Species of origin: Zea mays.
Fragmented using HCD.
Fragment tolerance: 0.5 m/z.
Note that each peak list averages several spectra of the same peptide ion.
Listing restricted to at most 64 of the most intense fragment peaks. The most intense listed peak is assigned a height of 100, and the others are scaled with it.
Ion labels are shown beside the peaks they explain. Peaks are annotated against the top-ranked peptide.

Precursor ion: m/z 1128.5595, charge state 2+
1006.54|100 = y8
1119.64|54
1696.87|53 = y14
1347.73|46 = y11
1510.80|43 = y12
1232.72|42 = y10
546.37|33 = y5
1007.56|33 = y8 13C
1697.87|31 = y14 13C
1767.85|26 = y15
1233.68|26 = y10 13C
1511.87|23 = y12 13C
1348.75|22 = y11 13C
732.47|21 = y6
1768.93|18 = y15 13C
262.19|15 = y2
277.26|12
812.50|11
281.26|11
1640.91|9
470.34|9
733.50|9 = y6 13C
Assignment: VLIYAGEYDLIC(+57.02)NWLGNSR
Confidence: 99%
Modifications: carbamidomethylation on C12
Elemental formula: C102H154N26O30S
Calculated monoisotopic mass: 2255.1045 Da
Explained intensity: 84%
Cleavages seen: 9 of 18
Residues the ladder does not order: V1-Y4, G6-E7, C12-N13, L15-N17, S18-R19